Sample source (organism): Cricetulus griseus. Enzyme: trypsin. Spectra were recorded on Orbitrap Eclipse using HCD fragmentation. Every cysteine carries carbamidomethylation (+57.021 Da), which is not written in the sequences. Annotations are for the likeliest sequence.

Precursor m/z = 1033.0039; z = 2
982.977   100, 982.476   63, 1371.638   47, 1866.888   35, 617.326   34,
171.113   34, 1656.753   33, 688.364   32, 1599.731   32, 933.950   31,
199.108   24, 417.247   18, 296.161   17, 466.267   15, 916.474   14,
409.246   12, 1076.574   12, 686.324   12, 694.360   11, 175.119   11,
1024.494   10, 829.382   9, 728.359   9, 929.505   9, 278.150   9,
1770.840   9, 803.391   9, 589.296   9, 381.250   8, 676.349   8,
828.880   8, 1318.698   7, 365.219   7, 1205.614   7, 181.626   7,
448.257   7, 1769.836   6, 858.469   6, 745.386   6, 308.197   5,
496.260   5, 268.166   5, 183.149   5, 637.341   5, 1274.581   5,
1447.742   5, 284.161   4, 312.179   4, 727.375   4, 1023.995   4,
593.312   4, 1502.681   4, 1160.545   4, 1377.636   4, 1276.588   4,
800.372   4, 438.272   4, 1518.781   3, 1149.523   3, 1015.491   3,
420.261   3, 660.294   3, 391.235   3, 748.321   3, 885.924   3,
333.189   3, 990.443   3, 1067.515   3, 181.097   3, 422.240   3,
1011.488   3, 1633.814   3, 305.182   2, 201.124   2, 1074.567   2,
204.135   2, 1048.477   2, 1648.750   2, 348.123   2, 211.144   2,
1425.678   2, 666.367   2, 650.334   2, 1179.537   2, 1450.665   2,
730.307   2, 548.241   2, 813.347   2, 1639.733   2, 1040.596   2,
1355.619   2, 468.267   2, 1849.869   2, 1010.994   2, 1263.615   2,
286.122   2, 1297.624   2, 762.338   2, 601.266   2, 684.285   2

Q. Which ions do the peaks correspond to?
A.
a2	171.11
y1	175.12
b2-H2O	181.10
internal PL-CO	183.15
b2	199.11
internal PL	211.14
a3	268.17
b3-H2O	278.15
internal GPM	286.12
b3	296.16
internal PPL	308.20
internal PPLG	365.22
a4	381.25
b4-H2O	391.24
b4	409.25
y3	417.25
a5	438.27
b5-H2O	448.26
b5	466.27
internal PLGPM	496.26
y5	589.30
internal PPLGPM	593.31
a7	666.37
b7-H2O	676.35
internal PNEDID	684.29
y12^2	686.32
y6	688.36
b7	694.36
y14^2	800.37
y7	803.39
y15^2	828.88
y15^2 M+1	829.38
y8	916.47
y17^2	933.95
y18^2	982.48
y18^2 M+1	982.98
prec-H2O^2	1024.00
prec-NH3^2	1024.49
b11	1149.52
y10	1160.55
y11	1274.58
y12	1371.64
b13	1377.64
y13	1502.68
y14	1599.73
y15-NH3	1639.73
b16	1648.75
y15	1656.75
y16	1769.84
y16 M+1	1770.84
y17-NH3	1849.87
y17	1866.89

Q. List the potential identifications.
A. TPPLGPMPNEDIDVGDLER (confidence 99%)
Likely co-fragmented peptide: VTTMDAELEFAIQPNTTGK, charge 2, m/z 1033.51; its peaks: b2 201.12, y2 204.14, y3 305.18, b5 548.24, y6 617.33, y7 745.39, b7 748.32, y8 858.47, y9 929.51, b9 990.44, y10 1076.57, y11 1205.61, y12 1318.70, y13 1447.74, y14 1518.78, y15 1633.81